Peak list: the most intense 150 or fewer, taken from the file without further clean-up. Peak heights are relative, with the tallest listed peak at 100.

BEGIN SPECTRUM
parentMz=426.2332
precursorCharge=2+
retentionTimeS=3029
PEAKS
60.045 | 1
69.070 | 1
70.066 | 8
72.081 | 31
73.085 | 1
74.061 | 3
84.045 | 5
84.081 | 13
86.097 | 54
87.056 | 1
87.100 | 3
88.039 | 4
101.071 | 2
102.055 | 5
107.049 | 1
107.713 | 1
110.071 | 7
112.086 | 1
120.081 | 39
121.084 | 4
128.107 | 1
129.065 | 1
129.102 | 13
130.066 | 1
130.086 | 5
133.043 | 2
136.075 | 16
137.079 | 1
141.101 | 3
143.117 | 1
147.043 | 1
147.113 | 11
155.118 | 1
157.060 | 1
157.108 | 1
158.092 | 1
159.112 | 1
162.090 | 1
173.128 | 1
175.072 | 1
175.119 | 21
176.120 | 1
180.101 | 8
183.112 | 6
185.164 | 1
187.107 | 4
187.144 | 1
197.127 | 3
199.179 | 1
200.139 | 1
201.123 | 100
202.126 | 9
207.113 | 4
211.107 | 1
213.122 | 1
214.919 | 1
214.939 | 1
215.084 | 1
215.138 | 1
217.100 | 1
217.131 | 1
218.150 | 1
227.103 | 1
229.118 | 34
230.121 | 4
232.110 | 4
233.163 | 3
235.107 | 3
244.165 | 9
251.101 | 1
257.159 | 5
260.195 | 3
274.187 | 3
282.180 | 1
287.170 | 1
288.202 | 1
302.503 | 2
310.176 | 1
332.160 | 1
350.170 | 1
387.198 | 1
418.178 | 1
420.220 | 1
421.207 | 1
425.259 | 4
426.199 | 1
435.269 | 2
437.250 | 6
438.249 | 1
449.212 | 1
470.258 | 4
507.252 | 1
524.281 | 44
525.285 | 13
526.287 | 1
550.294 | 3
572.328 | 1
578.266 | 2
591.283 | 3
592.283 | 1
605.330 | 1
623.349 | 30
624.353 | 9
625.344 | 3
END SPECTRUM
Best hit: DLVSYVR, 0.98
Mods: none | Precursor mass error: -3.5 ppm | Share of listed intensity explained: 64% | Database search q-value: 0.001 | Protein match: Mitochondrial-processing peptidase subunit beta (100115333, A0A7M6UG10) | Residues: 212-218 | Protein's organism: Nasonia vitripennis | Observed mass: 850.452 Da
Interpreted peaks: 201.123 -> a2 | 86.097 -> imm L/I | 524.281 -> y4 | 229.118 -> b2 | 72.081 -> imm V | 623.349 -> y5 | 175.119 -> y1 | 136.075 -> imm Y | 525.285 -> y4 iso1 | 624.353 -> y5 iso1 | 202.126 -> a2 iso1 | 437.250 -> y3 | 257.159 -> y2-NH3 | 230.121 -> b2 iso1 | 187.107 -> VS internal | 88.039 -> a1 | 274.187 -> y2 | 87.100 -> imm L/I iso1 | 60.045 -> imm S | 251.101 -> SY internal | 137.079 -> imm Y iso1 | 159.112 -> VS-CO internal | 420.220 -> y3-NH3 | 158.092 -> y1-NH3 | 526.287 -> y4 iso2 | 332.160 -> VSY-H2O internal | 350.170 -> VSY internal | 112.086 -> imm R-NH3 | 507.252 -> y4-NH3 | 73.085 -> imm V iso1 | 310.176 -> b3-H2O | 176.120 -> y1 iso1 | 211.107 -> b2-H2O | 157.108 -> y1-H2O

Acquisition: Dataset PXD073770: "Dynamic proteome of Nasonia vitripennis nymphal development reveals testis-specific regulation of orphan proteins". Sample origin: Nasonia vitripennis. Digestion of the proteins employed trypsin. Instrument: Q Exactive HF.